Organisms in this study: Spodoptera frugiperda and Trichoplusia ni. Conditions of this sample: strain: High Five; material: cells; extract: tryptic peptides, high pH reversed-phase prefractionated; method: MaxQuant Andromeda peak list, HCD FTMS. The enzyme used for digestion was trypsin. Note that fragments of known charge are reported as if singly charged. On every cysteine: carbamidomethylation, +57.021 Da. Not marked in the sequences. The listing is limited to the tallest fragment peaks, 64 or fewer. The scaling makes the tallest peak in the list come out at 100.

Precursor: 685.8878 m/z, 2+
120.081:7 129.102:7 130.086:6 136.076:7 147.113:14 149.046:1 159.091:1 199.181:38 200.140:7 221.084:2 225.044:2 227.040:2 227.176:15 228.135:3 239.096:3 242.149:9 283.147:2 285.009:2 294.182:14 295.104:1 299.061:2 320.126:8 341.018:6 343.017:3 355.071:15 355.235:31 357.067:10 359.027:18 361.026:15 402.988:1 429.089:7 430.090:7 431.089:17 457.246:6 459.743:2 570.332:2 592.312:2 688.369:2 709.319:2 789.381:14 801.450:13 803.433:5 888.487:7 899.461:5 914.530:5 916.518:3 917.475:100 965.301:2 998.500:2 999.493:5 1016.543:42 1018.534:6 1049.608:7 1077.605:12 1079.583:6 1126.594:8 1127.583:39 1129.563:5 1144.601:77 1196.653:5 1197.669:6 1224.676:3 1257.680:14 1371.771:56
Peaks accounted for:
| m/z | ion |
|---|---|
| 120.081 | immonium F |
| 129.102 | y(1)-H2O |
| 130.086 | y(1)-NH3 |
| 136.076 | immonium Y |
| 147.113 | y(1) |
| 199.181 | a(2) |
| 200.140 | int. QV-CO |
| 227.176 | b(2) |
| 228.135 | int. QV |
| 242.149 | int. IQ |
| 294.182 | y(2) |
| 355.235 | b(3) |
| 457.246 | y(3) |
| 570.332 | y(4) |
| 801.450 | b(7) |
| 899.461 | y(7)-H2O |
| 914.530 | b(8) |
| 917.475 | y(7) |
| 1016.543 | y(8) |
| 1049.608 | a(9) |
| 1077.605 | b(9) |
| 1126.594 | y(9)-H2O |
| 1127.583 | y(9)-NH3 |
| 1144.601 | y(9) |
| 1224.676 | b(10) |
| 1257.680 | y(10) |
Peptide call: IIQVPLDLYFK and a sodium ion in place of a proton (+21.982 Da), position not fixed by the fragments - 90%
Precursor neutral mass: 1369.761 Da